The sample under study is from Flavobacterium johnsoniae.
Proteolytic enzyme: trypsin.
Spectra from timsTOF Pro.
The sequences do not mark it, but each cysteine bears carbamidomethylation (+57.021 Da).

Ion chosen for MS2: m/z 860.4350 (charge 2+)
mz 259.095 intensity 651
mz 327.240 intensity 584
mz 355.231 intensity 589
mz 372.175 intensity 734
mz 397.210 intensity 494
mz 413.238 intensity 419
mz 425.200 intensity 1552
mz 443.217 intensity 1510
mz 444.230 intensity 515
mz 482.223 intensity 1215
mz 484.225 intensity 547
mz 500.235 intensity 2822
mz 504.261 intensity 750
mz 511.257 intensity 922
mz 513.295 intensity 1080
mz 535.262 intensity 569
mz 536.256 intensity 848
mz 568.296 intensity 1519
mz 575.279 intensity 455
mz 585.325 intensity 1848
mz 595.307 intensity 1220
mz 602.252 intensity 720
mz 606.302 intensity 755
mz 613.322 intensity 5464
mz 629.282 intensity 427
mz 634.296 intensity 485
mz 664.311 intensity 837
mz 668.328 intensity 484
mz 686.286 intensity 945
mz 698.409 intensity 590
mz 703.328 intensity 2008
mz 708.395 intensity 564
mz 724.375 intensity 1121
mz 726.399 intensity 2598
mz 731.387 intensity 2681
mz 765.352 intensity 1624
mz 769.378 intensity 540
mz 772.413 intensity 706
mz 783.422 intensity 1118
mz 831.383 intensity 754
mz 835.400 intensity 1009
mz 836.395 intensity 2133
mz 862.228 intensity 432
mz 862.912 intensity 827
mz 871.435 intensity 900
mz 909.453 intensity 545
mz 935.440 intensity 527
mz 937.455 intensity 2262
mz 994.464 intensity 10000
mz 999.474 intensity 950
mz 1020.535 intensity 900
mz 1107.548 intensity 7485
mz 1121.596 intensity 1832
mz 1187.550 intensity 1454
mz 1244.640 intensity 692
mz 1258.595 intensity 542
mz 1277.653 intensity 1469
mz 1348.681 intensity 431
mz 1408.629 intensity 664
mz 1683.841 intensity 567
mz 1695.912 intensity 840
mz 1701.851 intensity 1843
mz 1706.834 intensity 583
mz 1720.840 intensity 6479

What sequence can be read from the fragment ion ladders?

The 2+ precursor at m/z 860.4350 corresponds to a neutral mass of 1718.855 Da.

y-ion series, C-terminus onward, starting at 19.018 (water plus a proton):
y 535.262: +516.244 = a stretch of undetermined residues
y 664.311: +129.049 = E
y 765.352: +101.041 = T
y 836.395: +71.043 = A
y 937.455: +101.060 = T
y 994.464: +57.009 = G
y 1107.548: +113.084 = L/I
y 1277.653: +170.105 = a mass that would fit A + V, or G + L/I
y 1348.681: +71.028 = A
Beyond the last y ion, up to the whole peptide (MH+): 371.18 = a stretch of undetermined residues

Beginning at a proton (1.007), read the b ions from the N-terminus:
b2 259.095: +258.088 = tentatively E + E
b3 372.175: +113.080 = L/I
b4 443.217: +71.042 = A
b5 500.235: +57.018 = G
b6 613.322: +113.087 = L/I
b7 726.399: +113.077 = L/I
b8 783.422: +57.023 = G

Sequence with mass gaps: [258.088 Da]LAGLLGTATE[516.244 Da]. Any L could be I.

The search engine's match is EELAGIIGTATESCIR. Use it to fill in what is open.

The gap of 258.088 is EE, calculated 258.085.
The gap of 516.244 is SC[Carbamidomethyl]IR, calculated 516.248.
The peptide's calculated mass is 1718.851 Da.

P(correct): 99%
Annotation: b_2 (259.095); b_3 (372.175); b_4-H2O (425.200); b_4 (443.217); b_5-H2O (482.223); b_5 (500.235); y_4 (535.262); a_6 (585.325); b_6-H2O (595.307); b_6 (613.322); y_5 (664.311); a_7 (698.409); b_7-H2O (708.395); b_7 (726.399); y_14++ (731.387); y_6 (765.352); b_8 (783.422); y_7 (836.395); y_8 (937.455); y_9 (994.464); y_10 (1107.548); y_12 (1277.653); y_13 (1348.681)